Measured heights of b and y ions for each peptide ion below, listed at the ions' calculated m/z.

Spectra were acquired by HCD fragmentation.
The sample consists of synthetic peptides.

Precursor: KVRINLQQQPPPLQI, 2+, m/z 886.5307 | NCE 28
228.171,"1" "b2"
260.160,"5" "y2"
384.272,"3" "b3"
426.774,"1" "b7++"
470.297,"6" "y4"
497.356,"1" "b4"
554.833,"8" "b9++"
567.350,"33" "y5"
603.359,"12" "b10++"
611.399,"2" "b5"
651.886,"13" "b11++"
664.403,"100" "y6"
700.412,"6" "b12++"
724.483,"4" "b6"
756.954,"17" "b13++"
772.949,"2" "y13++"
792.461,"2" "y7"
820.983,"26" "b14++"
852.541,"6" "b7"
980.600,"10" "b8"
1108.659,"86" "b9"
1205.711,"9" "b10"
1302.764,"1" "b11"
1512.901,"2" "b13"

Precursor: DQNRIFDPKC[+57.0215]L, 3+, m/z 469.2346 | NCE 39
132.102,"13" "y1"
244.093,"18" "b2"
257.622,"17" "b4++"
259.144,"12" "y4++"
292.133,"100" "y2"
314.164,"1" "b5++"
358.136,"2" "b3"
420.228,"30" "y3"
514.237,"69" "b4"
517.280,"81" "y4"
581.805,"1" "y9++"
627.321,"16" "b5"
632.307,"4" "y5"
637.801,"1" "b10++"
774.389,"10" "b6"
779.376,"2" "y6"
889.416,"10" "b7"

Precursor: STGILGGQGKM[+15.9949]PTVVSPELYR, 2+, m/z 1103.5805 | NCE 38
175.119,"17" "y1"
189.087,"5" "b2"
246.108,"18" "b3"
338.182,"5" "y2"
359.193,"23" "b4"
451.266,"19" "y3"
472.277,"5" "b5"
580.309,"1" "y4"
677.362,"29" "y5"
714.378,"2" "b8"
764.394,"39" "y6"
771.400,"2" "b9"
863.462,"28" "y7"
899.495,"2" "b10"
962.531,"15" "y8"
1046.530,"2" "b11"
1063.578,"9" "y9"
1143.583,"2" "b12"
1160.631,"100" "y10"
1307.666,"6" "y11"

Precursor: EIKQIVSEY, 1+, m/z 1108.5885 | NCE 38
182.081,"6" "y1"
243.134,"13" "b2"
371.229,"20" "b3"
499.287,"100" "b4"
612.372,"12" "b5"
711.440,"5" "b6"

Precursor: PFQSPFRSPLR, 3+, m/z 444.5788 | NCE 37
175.119,"61" "y1"
193.132,"1" "y3++"
245.128,"13" "b2"
288.203,"2" "y2"
314.698,"2" "y5++"
373.187,"2" "b3"
385.256,"10" "y3"
388.232,"2" "y6++"
436.759,"18" "y7++"
460.219,"2" "b4"
472.288,"18" "y4"
480.275,"26" "y8++"
544.304,"57" "y9++"
617.838,"100" "y10++"
872.510,"2" "y7"
959.542,"2" "y8"

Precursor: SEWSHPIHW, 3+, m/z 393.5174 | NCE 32
205.097,"39" "y1"
217.082,"30" "b2"
276.650,"12" "y4++"
342.156,"100" "y2"
345.180,"28" "y5++"
388.696,"19" "y6++"
455.240,"10" "y3"
481.735,"8" "y7++"
552.293,"74" "y4"
689.352,"6" "y5"
776.384,"22" "y6"

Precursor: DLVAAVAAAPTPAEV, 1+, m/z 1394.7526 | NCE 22
399.224,"1" "b4"
415.219,"10" "y4"
470.261,"5" "b5"
569.329,"8" "b6"
613.319,"78" "y6"
640.366,"13" "b7"
684.356,"35" "y7"
711.404,"43" "b8"
755.393,"13" "y8"
782.441,"100" "b9"
826.430,"13" "y9"
879.493,"2" "b10"
925.499,"4" "y10"
980.541,"8" "b11"
996.536,"2" "y11"
1067.573,"2" "y12"
1148.631,"2" "b13"
1277.674,"3" "b14"

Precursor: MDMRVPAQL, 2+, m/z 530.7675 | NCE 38
132.102,"100" "y1"
247.075,"22" "b2"
260.160,"22" "y2"
527.319,"51" "y5"
534.216,"87" "b4"
633.285,"59" "b5"
801.375,"74" "b7"
814.460,"39" "y7"